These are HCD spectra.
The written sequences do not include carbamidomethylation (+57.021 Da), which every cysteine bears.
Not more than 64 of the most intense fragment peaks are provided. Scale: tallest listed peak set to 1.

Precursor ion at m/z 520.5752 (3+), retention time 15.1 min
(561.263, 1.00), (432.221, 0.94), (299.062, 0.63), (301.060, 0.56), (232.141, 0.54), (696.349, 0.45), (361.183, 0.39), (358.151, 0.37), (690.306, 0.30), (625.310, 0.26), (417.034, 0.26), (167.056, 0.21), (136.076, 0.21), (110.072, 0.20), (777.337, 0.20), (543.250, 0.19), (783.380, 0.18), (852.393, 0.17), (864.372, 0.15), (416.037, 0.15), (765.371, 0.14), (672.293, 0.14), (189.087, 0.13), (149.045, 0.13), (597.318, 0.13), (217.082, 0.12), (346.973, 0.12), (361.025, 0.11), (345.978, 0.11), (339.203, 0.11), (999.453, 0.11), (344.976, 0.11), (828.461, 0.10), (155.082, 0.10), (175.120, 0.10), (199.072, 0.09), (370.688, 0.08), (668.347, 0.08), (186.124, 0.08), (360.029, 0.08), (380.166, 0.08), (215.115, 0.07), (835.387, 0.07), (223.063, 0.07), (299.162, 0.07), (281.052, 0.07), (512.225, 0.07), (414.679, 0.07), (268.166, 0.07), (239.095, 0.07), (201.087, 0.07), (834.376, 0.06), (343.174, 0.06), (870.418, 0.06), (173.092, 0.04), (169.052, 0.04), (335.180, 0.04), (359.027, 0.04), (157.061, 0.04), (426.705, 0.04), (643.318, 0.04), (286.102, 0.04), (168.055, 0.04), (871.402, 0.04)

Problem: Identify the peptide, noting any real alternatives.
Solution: YGHPGLASSEEAEGR
How sure: confident, 99%

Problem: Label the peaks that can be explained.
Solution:
y1	175.120
y2	232.141
y3	361.183
y4	432.221
y5	561.263
y6	690.306
y7	777.337
y8	864.372
b3	358.151
b5	512.225
b6	625.310
b7	696.349
b8	783.380
b9	870.418
b10	999.453
y2-NH3	215.115
y3-H2O	343.174
y5-H2O	543.250
y6-H2O	672.293
y7-H2O²⁺	380.166
b8-H2O	765.371
b9-H2O	852.393
b9-H2O²⁺	426.705
a6	597.318
a7	668.347
int PG	155.082
int EA-CO	173.092
int SE-CO	189.087
int SE-H2O	199.072
int EA	201.087
int SE	217.082
int PGL	268.166
int PGLA	339.203
immonium H	110.072
immonium Y	136.076

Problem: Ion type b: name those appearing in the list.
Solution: b3, b5, b6, b7, b8, b9 and b10.

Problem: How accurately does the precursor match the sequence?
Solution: The m/z calculates to 520.5743, so the error is +1.6 ppm.

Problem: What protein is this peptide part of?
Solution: RNA-binding protein 6 (RBM6, P78332), residues 1072 to 1086.

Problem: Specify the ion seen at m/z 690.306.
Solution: It is y6 at m/z 690.306: the last 6 residues (EEAEGR), charge 1+.